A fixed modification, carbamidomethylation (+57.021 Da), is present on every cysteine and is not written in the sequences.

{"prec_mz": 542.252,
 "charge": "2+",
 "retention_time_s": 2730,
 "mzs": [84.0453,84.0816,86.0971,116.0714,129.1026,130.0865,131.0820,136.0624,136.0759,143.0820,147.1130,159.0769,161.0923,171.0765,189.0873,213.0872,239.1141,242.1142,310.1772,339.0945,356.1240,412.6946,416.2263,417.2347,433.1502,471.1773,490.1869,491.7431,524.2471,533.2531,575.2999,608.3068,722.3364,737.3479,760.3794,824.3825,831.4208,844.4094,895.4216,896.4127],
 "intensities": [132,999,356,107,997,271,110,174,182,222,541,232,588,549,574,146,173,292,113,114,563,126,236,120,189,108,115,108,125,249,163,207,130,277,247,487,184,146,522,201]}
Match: TSASENM[+15.9949]SLK
Posterior probability: 0.99
Chemical formula: C42H74N12O19S
Calculated mass: 1082.4914 Da
Explained intensity: 70%
Taxon: Saccharomyces cerevisiae
Observed mass: 1082.489 Da
Fragment annotation:
84.0816 → imm(K-NH3)
129.1026 → y1-H2O
161.0923 → a2
189.0873 → b2
171.0765 → b2-H2O
147.1130 → y1
895.4216 → y8
824.3825 → y7
86.0971 → imm(L/I)
242.1142 → b3-H2O
737.3479 → y6
130.0865 → y1-NH3
533.2531 → precursor-H2O++
760.3794 → y7-CH4SO
159.0769 → internal SA
608.3068 → y5
831.4208 → y8-CH4SO
84.0453 → imm(E-H2O)
412.6946 → y7++
131.0820 → internal SA-CO

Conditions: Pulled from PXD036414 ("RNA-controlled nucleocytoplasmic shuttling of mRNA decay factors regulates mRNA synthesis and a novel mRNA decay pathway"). The specimen is from Saccharomyces cerevisiae. Proteins were proteolysed with trypsin. Recorded with HCD fragmentation (instrument: Q Exactive).